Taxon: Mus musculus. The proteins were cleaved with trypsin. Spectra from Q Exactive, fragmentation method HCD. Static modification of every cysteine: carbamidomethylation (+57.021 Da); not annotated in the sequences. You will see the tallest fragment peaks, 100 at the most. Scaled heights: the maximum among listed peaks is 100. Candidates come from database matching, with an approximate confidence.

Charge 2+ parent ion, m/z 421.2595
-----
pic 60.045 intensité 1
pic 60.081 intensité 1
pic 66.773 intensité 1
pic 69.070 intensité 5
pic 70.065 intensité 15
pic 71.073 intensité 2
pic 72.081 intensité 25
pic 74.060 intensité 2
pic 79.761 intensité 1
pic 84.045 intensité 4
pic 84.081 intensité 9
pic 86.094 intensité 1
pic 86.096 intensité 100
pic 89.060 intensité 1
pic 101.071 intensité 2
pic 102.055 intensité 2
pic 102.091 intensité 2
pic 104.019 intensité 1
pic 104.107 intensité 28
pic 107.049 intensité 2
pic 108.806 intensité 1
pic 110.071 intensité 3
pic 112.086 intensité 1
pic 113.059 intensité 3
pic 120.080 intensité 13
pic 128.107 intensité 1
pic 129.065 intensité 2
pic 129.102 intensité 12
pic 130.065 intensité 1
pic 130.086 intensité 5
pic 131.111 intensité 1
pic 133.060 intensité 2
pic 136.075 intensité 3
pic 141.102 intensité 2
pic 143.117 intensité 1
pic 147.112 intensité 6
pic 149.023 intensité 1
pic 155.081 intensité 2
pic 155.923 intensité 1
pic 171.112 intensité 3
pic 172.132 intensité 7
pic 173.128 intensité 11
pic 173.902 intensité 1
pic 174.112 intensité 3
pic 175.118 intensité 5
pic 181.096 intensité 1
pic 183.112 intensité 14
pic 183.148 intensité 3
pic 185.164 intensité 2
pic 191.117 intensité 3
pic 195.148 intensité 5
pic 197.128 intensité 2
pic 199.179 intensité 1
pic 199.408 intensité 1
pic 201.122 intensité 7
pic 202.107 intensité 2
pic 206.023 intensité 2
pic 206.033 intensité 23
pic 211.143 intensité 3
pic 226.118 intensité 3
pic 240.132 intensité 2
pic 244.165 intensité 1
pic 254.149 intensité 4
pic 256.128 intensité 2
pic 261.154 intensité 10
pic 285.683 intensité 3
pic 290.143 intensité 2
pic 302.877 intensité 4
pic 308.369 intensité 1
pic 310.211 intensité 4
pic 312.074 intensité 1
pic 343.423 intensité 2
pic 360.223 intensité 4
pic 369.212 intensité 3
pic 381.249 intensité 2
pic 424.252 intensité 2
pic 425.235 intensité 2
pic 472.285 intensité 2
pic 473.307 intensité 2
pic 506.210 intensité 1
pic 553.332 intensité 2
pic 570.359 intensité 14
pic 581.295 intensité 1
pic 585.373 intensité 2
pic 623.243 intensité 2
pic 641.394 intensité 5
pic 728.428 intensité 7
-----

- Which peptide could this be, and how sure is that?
  ISAPLVNK (secure)

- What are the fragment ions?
  y1 +K = 147.112, y2 +N = 261.154, y3 +V = 360.223, y4 +L = 473.307, y5 +P = 570.359, y5(2+) = 285.683, y6 +A = 641.394, y7 +S = 728.428, b2 +IS = 201.122, b4 +AP = 369.212, y1-H2O = 129.102, y1-NH3 = 130.086, y5-NH3 = 553.332, b2-H2O = 183.112, b3-H2O = 254.149, a2 = 173.128, a3 = 244.165, internal-PL-CO = 183.148, internal-PL = 211.143, internal-SAP = 256.128, internal-PLV = 310.211, internal-APLV = 381.249, internal-PLVN = 424.252, imm. S = 60.045, imm. P = 70.065, imm. V = 72.081, imm. K-NH3 = 84.081, imm. L/I = 86.096

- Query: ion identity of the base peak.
  m/z 86.096 represents imm. L/I, namely the immonium ion of leucine or isoleucine.

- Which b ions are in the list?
  b2 and b4.

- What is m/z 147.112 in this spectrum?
  At m/z 147.112 the ion is y1, which denotes the last residue (K), charge 1+.

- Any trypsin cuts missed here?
  It has none.